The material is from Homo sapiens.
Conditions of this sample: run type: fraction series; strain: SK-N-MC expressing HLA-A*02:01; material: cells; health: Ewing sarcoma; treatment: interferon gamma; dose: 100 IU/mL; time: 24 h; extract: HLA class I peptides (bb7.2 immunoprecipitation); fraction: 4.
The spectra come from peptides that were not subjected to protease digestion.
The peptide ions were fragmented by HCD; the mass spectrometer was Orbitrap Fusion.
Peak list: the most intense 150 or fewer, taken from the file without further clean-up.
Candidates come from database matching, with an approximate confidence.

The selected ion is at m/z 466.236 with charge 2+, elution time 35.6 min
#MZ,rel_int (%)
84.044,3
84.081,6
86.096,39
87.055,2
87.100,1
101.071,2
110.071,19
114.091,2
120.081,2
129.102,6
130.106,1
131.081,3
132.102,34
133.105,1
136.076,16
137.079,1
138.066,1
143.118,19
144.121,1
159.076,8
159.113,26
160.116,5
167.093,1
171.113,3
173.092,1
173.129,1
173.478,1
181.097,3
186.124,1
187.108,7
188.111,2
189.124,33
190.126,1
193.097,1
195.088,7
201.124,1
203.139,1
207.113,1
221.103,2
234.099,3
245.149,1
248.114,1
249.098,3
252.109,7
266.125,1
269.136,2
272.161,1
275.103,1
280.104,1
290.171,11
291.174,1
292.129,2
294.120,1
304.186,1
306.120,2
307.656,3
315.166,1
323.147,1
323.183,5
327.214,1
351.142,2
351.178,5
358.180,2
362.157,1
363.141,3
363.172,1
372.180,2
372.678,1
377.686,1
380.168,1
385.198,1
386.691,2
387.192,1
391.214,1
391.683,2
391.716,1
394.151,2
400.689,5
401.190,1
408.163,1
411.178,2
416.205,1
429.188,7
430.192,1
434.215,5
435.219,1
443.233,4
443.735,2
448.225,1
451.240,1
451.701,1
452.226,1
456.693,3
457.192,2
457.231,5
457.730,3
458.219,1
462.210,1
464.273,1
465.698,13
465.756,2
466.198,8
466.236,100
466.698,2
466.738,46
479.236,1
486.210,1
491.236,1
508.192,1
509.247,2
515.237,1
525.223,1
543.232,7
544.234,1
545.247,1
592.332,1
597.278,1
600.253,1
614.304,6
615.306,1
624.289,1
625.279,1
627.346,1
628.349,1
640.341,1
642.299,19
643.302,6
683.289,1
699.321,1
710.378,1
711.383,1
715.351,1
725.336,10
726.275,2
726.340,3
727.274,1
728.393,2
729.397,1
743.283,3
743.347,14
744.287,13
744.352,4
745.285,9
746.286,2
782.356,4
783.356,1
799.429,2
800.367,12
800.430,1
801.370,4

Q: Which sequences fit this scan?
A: YQHGGVTGL
Est. probability: 99%

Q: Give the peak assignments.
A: y1 (132.102); y2 (189.124); y3 (290.171); y7 (640.341); b2 (292.129); b3 (429.188); b4 (486.210); b5 (543.232); b6 (642.299); b7 (743.347); b7++ (372.180); b8 (800.367); b8++ (400.689); y1-H2O (114.091); y2-H2O (171.113); y3-H2O (272.161); b2-NH3 (275.103); b3-H2O (411.178); b5-H2O (525.223); b6-H2O (624.289); b6-NH3 (625.279); b7-H2O (725.336); b7-H2O++ (363.172); b8-H2O (782.356); b8-H2O++ (391.683); a5 (515.237); a6 (614.304); a7 (715.351); prec-H2O++ (457.231); prec++ (466.236); internal TG-CO (131.081); internal TG (159.076); internal HG-CO (167.093); internal VT-CO (173.129); internal HG (195.088); internal VT (201.124); internal HGG (252.109); internal QH (266.125); internal GGVT (315.166); internal QHG (323.147); internal HGGV (351.178); internal QHGG (380.168); imm. Q-NH3 (84.044); imm. L/I (86.096); imm. Q (101.071); imm. H (110.071); imm. Y (136.076); imm. L/I M+1 (87.100); y1 M+1 (133.105); imm. Y M+1 (137.079); y2 M+1 (190.126); y3 M+1 (291.174); b7++ M+1 (372.678); b8++ M+1 (401.190); b3 M+1 (430.192); prec-H2O++ M+1 (457.730); prec++ M+1 (466.738); b5 M+1 (544.234); a6 M+1 (615.306); b6 M+1 (643.302); b7-H2O M+1 (726.340); b7 M+1 (744.352); b8-H2O M+1 (783.356); b8 M+1 (801.370)

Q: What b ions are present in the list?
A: b2, b3, b4, b5, b6, b7 and b8.